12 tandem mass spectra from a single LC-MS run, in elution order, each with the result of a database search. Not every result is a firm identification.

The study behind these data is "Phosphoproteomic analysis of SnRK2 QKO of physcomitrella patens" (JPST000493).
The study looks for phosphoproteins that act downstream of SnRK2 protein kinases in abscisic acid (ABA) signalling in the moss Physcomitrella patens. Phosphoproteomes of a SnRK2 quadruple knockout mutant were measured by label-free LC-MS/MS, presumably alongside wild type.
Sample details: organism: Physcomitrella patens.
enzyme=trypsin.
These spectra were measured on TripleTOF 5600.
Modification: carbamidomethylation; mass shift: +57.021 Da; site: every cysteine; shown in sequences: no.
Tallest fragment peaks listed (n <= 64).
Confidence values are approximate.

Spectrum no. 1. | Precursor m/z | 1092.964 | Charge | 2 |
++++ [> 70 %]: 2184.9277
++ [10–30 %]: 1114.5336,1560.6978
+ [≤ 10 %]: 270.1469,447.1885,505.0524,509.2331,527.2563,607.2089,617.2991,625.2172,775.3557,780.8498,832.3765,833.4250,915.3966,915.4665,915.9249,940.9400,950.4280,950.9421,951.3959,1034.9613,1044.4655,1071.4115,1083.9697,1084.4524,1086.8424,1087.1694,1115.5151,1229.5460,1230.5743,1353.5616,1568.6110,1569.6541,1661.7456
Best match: TSS(ph)PATPSFDPNAGGTPGSGSGR - 0.60; TS(ph)SPATPSFDPNAGGTPGSGSGR - 0.15; T(ph)SSPATPSFDPNAGGTPGSGSGR - 0.15
Measured neutral mass: 2183.913 Da
Assigned peaks, assuming the first: 447.19: int. PSFD; 509.23: y12^2; 527.26: b6-H3PO4; 607.21: b6-H2O; 617.30: y7; 625.22: b6; 775.36: y9; 780.85: y17^2; 832.38: y10; 1071.41: b10; 1083.97: precursor-H2O^2; 1084.45: precursor-NH3^2; 1114.53: y13; 1229.55: y14; 1353.56: b13; 1560.70: y17; 1568.61: b16; 1661.75: y18

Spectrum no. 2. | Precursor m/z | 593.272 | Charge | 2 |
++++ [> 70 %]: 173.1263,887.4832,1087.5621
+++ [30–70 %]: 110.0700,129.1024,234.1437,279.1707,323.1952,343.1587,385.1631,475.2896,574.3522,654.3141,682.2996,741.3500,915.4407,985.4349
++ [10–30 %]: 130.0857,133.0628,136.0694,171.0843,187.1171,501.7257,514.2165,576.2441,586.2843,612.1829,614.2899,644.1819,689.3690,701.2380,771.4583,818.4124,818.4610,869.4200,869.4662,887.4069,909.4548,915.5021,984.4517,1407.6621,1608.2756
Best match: SLS(ph)EDVQLSK - 0.75; S(ph)LSEDVQLSK - 0.25
Measured neutral mass: 1184.529 Da
Assigned peaks, assuming the first: 129.10: y1-H2O; 130.09: y1-NH3; 173.13: a2; 234.14: y2; 279.17: y5-NH3^2; 343.16: int. DVQ; 475.29: y4; 514.22: b5-H3PO4; 574.35: y5; 612.18: b5; 689.37: y6; 741.35: b7-H3PO4; 818.41: y7; 985.43: y8

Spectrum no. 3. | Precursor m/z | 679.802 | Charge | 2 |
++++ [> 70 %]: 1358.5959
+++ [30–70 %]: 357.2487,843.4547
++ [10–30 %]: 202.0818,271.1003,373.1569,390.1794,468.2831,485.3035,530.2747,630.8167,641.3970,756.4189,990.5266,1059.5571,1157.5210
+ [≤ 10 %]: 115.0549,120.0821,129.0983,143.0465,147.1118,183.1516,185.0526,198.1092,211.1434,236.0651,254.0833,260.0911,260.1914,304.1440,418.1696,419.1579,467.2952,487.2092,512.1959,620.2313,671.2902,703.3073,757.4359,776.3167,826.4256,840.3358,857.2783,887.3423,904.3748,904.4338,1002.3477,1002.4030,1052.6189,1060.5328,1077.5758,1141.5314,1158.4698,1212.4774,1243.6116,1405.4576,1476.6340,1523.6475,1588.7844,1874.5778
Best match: SNS(ph)FSDGVQPLK - 0.99
Molecular formula: C55H88N15O23P | Monoisotopic mass: 1357.5915 Da | Cleavages seen: 8 of 11 | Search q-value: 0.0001 | Measured neutral mass: 1357.589 Da | Residues the ladder does not order: S1-N2, G7-V8, P10-L11
Assigned peaks: 120.08: imm F; 147.11: y1; 185.05: b2-NH3; 202.08: b2; 211.14: int. PL; 271.10: b3-H3PO4; 357.25: y3; 418.17: b4-H3PO4; 467.30: y4-H2O; 468.28: y4-NH3; 485.30: y4; 530.27: y10-H3PO4^2; 620.23: b6-H3PO4; 630.82: precursor-H3PO4^2; 641.40: y6; 671.29: precursor-NH3^2; 756.42: y7; 776.32: b8-H3PO4; 826.43: y8-NH3; 843.45: y8; 857.28: b8-NH3; 904.37: b9-H3PO4; 990.53: y9; 1002.35: b9; 1059.56: y10-H3PO4; 1157.52: y10; 1212.48: b11; 1358.60: precursor

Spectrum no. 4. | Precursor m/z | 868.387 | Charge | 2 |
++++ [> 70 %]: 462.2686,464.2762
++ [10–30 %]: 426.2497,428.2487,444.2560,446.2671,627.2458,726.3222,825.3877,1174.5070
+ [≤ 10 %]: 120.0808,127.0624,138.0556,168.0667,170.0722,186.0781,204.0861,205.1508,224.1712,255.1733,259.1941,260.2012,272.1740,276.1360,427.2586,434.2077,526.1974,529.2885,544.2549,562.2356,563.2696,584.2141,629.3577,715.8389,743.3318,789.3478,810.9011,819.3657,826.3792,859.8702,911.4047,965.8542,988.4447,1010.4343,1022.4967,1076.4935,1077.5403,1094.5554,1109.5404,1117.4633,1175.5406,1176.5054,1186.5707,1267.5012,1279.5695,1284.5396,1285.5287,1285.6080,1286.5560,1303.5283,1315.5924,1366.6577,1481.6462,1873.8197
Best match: SAFQQGEYVVTSS(ph)PR - 0.85; SAFQQGEYVVTS(ph)SPR - 0.10
Molecular formula: C72H111N20O28P | Monoisotopic mass: 1734.7614 Da | Cleavages seen: 9 of 14 | Measured neutral mass: 1734.759 Da | Residues the ladder does not order: S1-A2, F3-Q4, G6-E7, S12-S13, P14-R15
Assigned peaks, assuming the first: 120.08: imm F; 272.17: y2; 434.21: b4; 526.20: y4; 544.25: b5-H2O; 627.25: y5; 726.32: y6; 789.35: y13^2; 825.39: y7; 859.87: precursor-NH3^2; 911.40: b8; 988.44: y8; 1109.54: b10; 1174.51: y10; 1284.54: y11-H2O; 1285.53: y11-NH3

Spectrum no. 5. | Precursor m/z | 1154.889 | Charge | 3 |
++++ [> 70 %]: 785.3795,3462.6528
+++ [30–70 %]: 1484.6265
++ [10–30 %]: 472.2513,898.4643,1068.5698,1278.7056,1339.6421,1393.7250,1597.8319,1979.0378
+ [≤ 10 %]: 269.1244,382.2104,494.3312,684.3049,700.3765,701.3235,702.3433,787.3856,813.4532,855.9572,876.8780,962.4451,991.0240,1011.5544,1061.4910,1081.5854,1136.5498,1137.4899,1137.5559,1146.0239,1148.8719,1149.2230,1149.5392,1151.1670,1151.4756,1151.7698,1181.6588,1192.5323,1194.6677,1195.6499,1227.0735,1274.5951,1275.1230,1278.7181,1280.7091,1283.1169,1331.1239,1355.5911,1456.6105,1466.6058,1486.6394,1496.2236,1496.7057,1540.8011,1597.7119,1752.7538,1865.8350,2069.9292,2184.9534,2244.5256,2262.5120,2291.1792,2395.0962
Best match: SQDFNTLRDDYEPGNLGFDPLGLLPTDPAER - 0.90
Molecular formula: C152H228N40O53 | Monoisotopic mass: 3461.6375 Da | Cleavages seen: 14 of 30 | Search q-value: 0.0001 | Measured neutral mass: 3461.645 Da | Residues the ladder does not order: S1-D10, P13-N15, P25-D27, P28-R31
Assigned peaks: 269.12: int. PGN; 382.21: int. PGNL; 472.25: y4; 494.33: int. PLGLL; 785.38: y7; 855.96: y16^2; 876.88: b15^2; 898.46: y8; 1011.55: y9; 1068.57: y10; 1148.87: precursor-H2O^3; 1149.22: precursor-NH3^3; 1181.66: y11; 1192.53: b10; 1274.60: b23-NH3^2; 1278.71: y12; 1283.12: b23^2; 1331.12: b24-NH3^2; 1339.64: b24^2; 1355.59: b11; 1393.73: y13; 1466.61: b12-H2O; 1484.63: b12; 1496.22: b27^2; 1540.80: y14; 1597.83: y15; 1752.75: b15; 1865.84: b16; 1979.04: y19; 2069.93: b18; 2184.95: b19; 2395.10: b21; 3462.65: precursor

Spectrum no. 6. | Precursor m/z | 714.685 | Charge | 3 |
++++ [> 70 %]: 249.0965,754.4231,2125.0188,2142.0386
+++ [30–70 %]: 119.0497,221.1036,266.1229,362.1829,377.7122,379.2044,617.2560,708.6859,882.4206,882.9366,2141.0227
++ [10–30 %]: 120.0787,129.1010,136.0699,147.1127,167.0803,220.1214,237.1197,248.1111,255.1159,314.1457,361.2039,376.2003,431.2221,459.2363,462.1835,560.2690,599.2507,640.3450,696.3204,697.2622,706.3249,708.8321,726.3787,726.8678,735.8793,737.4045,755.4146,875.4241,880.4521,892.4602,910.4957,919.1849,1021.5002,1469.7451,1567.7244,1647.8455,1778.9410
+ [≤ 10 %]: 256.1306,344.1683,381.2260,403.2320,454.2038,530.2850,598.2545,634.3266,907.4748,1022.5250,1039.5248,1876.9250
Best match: QHLPVPSFVESS(ph)PPRQEK - 0.50; QHLPVPSFVES(ph)SPPRQEK - 0.30; QHLPVPS(ph)FVESSPPRQEK - 0.10
Measured neutral mass: 2141.033 Da
Assigned peaks, assuming the first: 120.08: imm F; 129.10: y1-H2O; 147.11: y1; 248.11: b2-H2O; 249.10: b2-NH3; 266.12: b2; 361.20: b3-H2O; 362.18: b3-NH3; 377.71: y6^2; 379.20: b3; 459.24: b4-NH3; 560.27: int. PSFVE; 640.35: y5-NH3; 708.69: precursor-H2O^3; 737.40: y6-NH3; 754.42: y6; 882.42: y15^2; 1039.52: y9-H3PO4; 1469.75: y13-H3PO4; 1567.72: y13; 1778.94: y16-H3PO4; 1876.93: y16; 2142.04: precursor

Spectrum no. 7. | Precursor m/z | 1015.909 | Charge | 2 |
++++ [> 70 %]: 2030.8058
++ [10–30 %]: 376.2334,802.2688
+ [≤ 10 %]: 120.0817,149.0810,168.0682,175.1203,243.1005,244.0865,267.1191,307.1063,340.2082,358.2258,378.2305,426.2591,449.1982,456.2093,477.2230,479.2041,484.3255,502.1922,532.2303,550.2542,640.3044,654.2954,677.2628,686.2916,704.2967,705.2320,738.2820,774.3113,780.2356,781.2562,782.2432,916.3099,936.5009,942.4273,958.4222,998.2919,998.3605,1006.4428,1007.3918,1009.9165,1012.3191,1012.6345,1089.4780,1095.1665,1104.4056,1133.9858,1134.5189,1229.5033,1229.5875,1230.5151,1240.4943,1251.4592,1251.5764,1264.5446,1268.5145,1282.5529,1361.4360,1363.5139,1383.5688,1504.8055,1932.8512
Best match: YGLDTTEFTSNPSES(ph)M(ox)R - 0.60; YGLDTTEFTSNPS(ph)ESM(ox)R - 0.35
Measured neutral mass: 2029.803 Da
Assigned peaks, assuming the first: 120.08: imm F; 175.12: y1; 449.20: b4; 532.23: b5-H2O; 550.25: b5; 704.30: y6-H3PO4; 705.23: y5; 738.28: y6-CH4SO; 802.27: y6; 916.31: y7; 1006.44: y9-H3PO4; 1007.39: precursor-NH3^2; 1104.41: y9; 1251.46: y10; 1282.55: y11-H3PO4; 1363.51: y11-NH3; 1383.57: y12-H3PO4; 2030.81: precursor

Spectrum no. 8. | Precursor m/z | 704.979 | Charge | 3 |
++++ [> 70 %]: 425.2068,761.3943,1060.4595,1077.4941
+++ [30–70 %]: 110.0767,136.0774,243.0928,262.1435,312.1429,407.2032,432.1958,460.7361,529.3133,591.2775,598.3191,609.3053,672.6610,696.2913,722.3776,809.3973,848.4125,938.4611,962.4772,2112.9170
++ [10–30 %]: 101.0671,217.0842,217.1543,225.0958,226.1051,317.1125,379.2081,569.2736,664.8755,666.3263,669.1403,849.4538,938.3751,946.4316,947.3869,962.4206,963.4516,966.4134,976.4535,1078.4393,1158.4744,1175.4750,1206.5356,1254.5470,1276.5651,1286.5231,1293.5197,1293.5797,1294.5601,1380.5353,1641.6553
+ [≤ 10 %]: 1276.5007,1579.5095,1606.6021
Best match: HSSLPSLSEDNSYS(ph)GPLSR - 0.95
Molecular formula: C85H134N25O36P | Monoisotopic mass: 2111.9161 Da | Cleavages seen: 9 of 18 | Measured neutral mass: 2111.915 Da | Residues the ladder does not order: H1-S2, S3-L4, P5-S6, S8-E9, N11-S12, Y13-S14, P16-R19
Assigned peaks: 136.08: imm Y; 217.08: int. SE; 225.10: b2; 317.11: int. DNS; 407.20: b4-H2O; 425.21: b4; 460.74: b9-H2O^2; 529.31: y5; 591.28: b6-H2O; 598.32: y6-H3PO4; 609.31: b6; 722.38: b7; 761.39: y7-H3PO4; 848.41: y8-H3PO4; 938.46: b9; 962.48: y9-H3PO4; 1060.46: y9; 1077.49: y10-H3PO4; 1175.48: y10; 1206.54: y11-H3PO4; 1254.55: b12; 1286.52: y11-H2O; 1293.58: y12-H3PO4; 1641.66: b15; 2112.92: precursor

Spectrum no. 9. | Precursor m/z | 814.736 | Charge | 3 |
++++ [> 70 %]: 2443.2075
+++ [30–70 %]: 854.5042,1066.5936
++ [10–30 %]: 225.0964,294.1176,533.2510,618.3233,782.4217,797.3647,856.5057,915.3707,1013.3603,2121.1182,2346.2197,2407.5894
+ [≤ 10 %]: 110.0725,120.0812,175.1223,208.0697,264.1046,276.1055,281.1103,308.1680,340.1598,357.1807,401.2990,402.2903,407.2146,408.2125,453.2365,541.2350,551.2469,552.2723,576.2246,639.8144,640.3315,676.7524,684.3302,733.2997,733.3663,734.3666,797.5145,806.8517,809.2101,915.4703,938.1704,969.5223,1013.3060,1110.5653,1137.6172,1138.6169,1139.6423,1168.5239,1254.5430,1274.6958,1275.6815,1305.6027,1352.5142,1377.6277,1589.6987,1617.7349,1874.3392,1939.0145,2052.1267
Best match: SHS(ph)IAGDLHGIHAPDPVAADILR - 0.80; S(ph)HSIAGDLHGIHAPDPVAADILR - 0.10
Measured neutral mass: 2441.186 Da
Assigned peaks, assuming the first: 110.07: imm H; 175.12: y1; 225.10: b2; 294.12: b3-H3PO4; 357.18: int. IAGD; 576.22: b5; 639.81: b13-H3PO4^2; 782.42: y15-H2O^2; 854.50: y8; 969.52: y9; 1066.59: y10; 1137.62: y11; 1168.52: b11; 1274.70: y12

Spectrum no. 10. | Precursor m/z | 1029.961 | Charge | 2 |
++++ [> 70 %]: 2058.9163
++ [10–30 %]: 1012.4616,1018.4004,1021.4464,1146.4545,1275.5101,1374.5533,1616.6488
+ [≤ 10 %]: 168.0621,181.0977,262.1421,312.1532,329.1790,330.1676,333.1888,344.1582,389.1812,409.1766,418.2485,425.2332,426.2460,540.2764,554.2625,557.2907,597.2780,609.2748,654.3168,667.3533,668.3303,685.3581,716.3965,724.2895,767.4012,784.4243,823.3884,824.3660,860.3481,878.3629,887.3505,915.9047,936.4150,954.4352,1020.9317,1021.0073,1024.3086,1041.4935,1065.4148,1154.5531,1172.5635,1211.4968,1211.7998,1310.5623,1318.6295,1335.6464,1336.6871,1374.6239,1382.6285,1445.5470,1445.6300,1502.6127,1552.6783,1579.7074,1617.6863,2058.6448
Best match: DLTLNGAVEQMYDEM(ox)ASR - 0.99
Molecular formula: C84H135N23O33S2 | Monoisotopic mass: 2057.9034 Da | Cleavages seen: 14 of 17 | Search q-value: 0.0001 | Measured neutral mass: 2057.907 Da | Residues the ladder does not order: D1-L2, A16-R18
Assigned peaks: 312.15: b3-H2O; 330.17: b3; 333.19: y3; 425.23: b4-H2O; 540.28: b5-NH3; 557.29: b5; 597.28: b6-NH3; 609.27: y5; 667.35: b7-H2O; 668.33: b7-NH3; 685.36: b7; 724.29: y6; 767.40: b8-NH3; 784.42: b8; 887.35: y7; 915.90: y16^2; 1018.40: y8; 1021.45: precursor-NH3^2; 1146.45: y9; 1154.55: b11-H2O; 1172.56: b11; 1211.50: y10-CH4SO; 1275.51: y10; 1310.56: y11-CH4SO; 1335.65: b12; 1374.55: y11; 1445.63: y12; 1502.61: y13; 1552.68: y14-CH4SO; 1579.71: b14; 1616.65: y14; 2058.92: precursor

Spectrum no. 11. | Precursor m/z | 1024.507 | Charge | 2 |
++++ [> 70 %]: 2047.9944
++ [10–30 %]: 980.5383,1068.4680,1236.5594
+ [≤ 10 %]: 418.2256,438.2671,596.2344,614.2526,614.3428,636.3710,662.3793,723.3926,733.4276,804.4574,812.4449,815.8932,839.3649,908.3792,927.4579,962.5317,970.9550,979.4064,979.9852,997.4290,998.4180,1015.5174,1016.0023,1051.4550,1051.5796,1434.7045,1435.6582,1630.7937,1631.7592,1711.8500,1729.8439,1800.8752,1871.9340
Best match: NSSHSTPQSAAPAPTPVVAASA - 0.99
Molecular formula: C86H138N26O32 | Monoisotopic mass: 2046.9970 Da | Cleavages seen: 11 of 21 | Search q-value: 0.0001 | Measured neutral mass: 2046.999 Da | Residues the ladder does not order: N1-T6, P7-Q8, S9-A10, P12-A13, P14-T15, P16-V17
Assigned peaks: 418.23: y5; 438.27: int. PVVAA; 596.23: b6-H2O; 614.25: b6; 614.34: y7; 812.44: y9; 815.89: b17^2; 839.36: b8; 908.38: b9-H2O; 927.46: b20-H2O^2; 962.53: y11-H2O; 979.41: b10-H2O; 979.99: b21^2; 980.54: y11; 997.43: b10; 1015.52: precursor-H2O^2; 1016.00: precursor-NH3^2; 1051.46: b11-NH3; 1051.58: y12; 1068.47: b11; 1236.56: b13; 1630.79: b17; 1711.85: b18-H2O; 1729.84: b18; 1800.88: b19; 1871.93: b20; 2047.99: precursor

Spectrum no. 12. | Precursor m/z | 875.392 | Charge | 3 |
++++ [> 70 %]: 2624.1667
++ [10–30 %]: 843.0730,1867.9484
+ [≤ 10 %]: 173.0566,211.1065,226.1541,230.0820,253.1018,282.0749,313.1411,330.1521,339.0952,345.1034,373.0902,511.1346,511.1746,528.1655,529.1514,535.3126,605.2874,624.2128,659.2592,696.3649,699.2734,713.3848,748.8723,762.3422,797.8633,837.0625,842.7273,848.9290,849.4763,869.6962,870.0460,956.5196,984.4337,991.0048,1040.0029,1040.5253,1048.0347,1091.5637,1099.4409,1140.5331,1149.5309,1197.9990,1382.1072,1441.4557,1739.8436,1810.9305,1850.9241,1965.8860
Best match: DGGDSNLGNSLS(ph)NEDLSRPSERPK - 0.90
Molecular formula: C101H167N34O46P | Monoisotopic mass: 2623.1511 Da | Cleavages seen: 8 of 23 | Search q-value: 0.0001 | Measured neutral mass: 2623.154 Da | Residues the ladder does not order: D1-G2, G3-D4, S5-N6, G8-L11, S12-D15, S17-R18, P19-K24
Assigned peaks: 173.06: b2; 226.15: y2-H2O; 345.10: b4; 528.17: b6-H2O; 529.15: b6-NH3; 535.31: y9^2; 659.26: b7; 696.36: y6-NH3; 713.38: y6; 748.87: y13-H3PO4^2; 797.86: y13^2; 842.73: precursor-H3PO4^3; 848.93: y15-H3PO4^2; 956.52: y8; 991.00: y18-H3PO4^2; 1040.00: y18^2; 1048.03: y19-H3PO4^2; 1091.56: y20-H3PO4^2; 1140.53: y20^2; 1810.93: y16-H3PO4; 1867.95: y17-H3PO4; 1965.89: y17; 2624.17: precursor